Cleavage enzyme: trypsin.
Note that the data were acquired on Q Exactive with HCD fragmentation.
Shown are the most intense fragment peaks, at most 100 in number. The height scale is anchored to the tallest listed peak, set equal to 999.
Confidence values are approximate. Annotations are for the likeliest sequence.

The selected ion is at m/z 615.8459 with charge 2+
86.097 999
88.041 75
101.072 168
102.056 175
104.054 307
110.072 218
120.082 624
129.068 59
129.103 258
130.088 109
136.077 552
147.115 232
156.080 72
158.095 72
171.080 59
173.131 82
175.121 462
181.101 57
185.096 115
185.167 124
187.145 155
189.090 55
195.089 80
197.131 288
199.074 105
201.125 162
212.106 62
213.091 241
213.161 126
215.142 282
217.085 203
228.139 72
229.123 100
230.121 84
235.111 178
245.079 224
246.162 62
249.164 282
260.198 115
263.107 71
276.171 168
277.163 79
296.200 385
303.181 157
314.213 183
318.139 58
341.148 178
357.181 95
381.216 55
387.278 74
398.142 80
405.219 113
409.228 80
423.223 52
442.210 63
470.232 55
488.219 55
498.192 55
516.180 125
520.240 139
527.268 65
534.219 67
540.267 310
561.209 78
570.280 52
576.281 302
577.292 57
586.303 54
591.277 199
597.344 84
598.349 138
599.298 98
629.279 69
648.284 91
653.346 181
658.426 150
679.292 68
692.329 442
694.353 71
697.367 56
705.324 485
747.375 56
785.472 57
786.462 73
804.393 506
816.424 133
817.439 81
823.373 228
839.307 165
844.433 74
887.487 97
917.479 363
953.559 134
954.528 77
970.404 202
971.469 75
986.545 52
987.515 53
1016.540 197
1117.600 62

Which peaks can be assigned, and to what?
86.097	imm. L/I
804.393	y7
705.324	y6
175.121	y1
296.200	b3-H2O
917.479	y8
576.281	y5
197.131	b2-H2O
215.142	b2
1016.540	y9
314.213	b3
102.056	imm. E
276.171	y2
187.145	a2
158.095	y1-NH3
1117.600	y10

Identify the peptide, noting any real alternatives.
ITVLVEGENTR
Match probability: 0.99

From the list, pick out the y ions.
y1, y2, y5, y6, y7, y8, y9 and y10.

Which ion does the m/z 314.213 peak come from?
m/z: 314.213 | Ion: b3 | Description: the first 3 residues (ITV), charge 1+